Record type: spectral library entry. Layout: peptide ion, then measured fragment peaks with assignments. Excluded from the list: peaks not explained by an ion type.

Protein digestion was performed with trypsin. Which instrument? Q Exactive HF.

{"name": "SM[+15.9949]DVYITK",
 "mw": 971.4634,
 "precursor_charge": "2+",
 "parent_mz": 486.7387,
 "x": [72.081, 74.061, 84.081, 86.097, 129.102, 130.086, 136.076, 147.113, 171.076, 235.075, 248.160, 350.101, 361.244, 378.166, 524.308, 738.394],
 "int": [0.45, 0.12, 0.34, 1.00, 0.47, 0.18, 0.52, 0.37, 0.25, 0.09, 0.24, 0.11, 0.08, 0.19, 0.10, 0.05],
 "assignment": ["imm. V", "imm. T", "imm. K-NH3", "imm. L/I", "y1-H2O", "y1-NH3", "imm. Y", "y1", "b2-CH4SO", "b2", "y2", "b3", "y3", "internal-DVY", "y4", "y6"]}
Match confidence: 99%

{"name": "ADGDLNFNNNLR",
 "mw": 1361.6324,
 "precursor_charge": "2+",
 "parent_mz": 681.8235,
 "x": [120.081, 159.076, 175.119, 187.071, 244.092, 286.138, 288.082, 288.202, 341.110, 359.118, 402.244, 516.288, 630.330, 777.400, 874.413, 891.442, 1004.528, 1176.569],
 "int": [0.36, 0.26, 0.44, 0.45, 0.13, 0.06, 0.28, 0.14, 0.20, 0.37, 0.17, 0.26, 0.58, 0.69, 0.21, 1.00, 0.28, 0.14],
 "assignment": ["imm. F", "a2", "y1", "b2", "b3", "internal-GDL", "internal-DGD", "y2", "b4-H2O", "b4", "y3", "y4", "y5", "y6", "y7-NH3", "y7", "y8", "y10"]}
Match confidence: 99%

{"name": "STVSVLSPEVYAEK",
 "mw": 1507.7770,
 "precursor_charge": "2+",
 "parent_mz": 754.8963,
 "x": [129.102, 136.075, 147.113, 159.113, 161.092, 171.076, 173.128, 187.107, 189.087, 201.123, 227.102, 258.144, 270.145, 288.155, 314.133, 326.171, 347.192, 357.176, 375.187, 413.202, 456.244, 489.230, 510.255, 560.271, 609.322, 689.316, 835.417, 922.449, 1035.533, 1134.604, 1221.641],
 "int": [0.25, 0.30, 0.30, 0.18, 0.19, 0.39, 0.18, 0.45, 0.65, 0.26, 0.35, 0.14, 0.88, 0.20, 0.20, 0.52, 0.32, 1.00, 0.19, 0.22, 0.24, 0.14, 0.68, 0.17, 0.36, 0.18, 0.96, 0.89, 0.76, 0.19, 0.29],
 "assignment": ["y1-H2O", "imm. Y", "y1", "internal-VS-CO", "a2", "b2-H2O", "internal-TV-CO", "internal-VS", "b2", "internal-TV", "internal-PE", "y2-H2O", "b3-H2O", "b3", "internal-SPE", "internal-PEV", "y3", "b4-H2O", "b4", "internal-SPEV", "b5-H2O", "internal-PEVY", "y4", "internal-PEVYA", "y5", "internal-PEVYAE", "y7", "y8", "y9", "y10", "y11"]}
Match confidence: 99%

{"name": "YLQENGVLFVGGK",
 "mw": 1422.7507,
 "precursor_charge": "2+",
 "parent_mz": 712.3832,
 "x": [101.071, 102.055, 120.081, 129.102, 130.086, 136.076, 147.112, 204.134, 230.113, 242.149, 249.159, 258.108, 261.155, 271.141, 277.154, 360.225, 405.211, 507.292, 565.304, 620.377, 776.471, 890.512, 1130.576],
 "int": [0.31, 0.06, 0.18, 0.21, 0.09, 1.00, 0.19, 0.09, 0.06, 0.07, 0.64, 0.11, 0.50, 0.05, 0.16, 0.26, 0.06, 0.25, 0.10, 0.21, 0.09, 0.10, 0.06],
 "assignment": ["imm. Q", "imm. E", "imm. F", "y1-H2O", "y1-NH3", "imm. Y", "y1", "y2", "internal-QE-CO", "internal-LQ", "a2", "internal-QE", "y3", "internal-NGV", "b2", "y4", "b3", "y5", "y11-H2O++", "y6", "y8", "y9", "y11-NH3"]}
Match confidence: 99%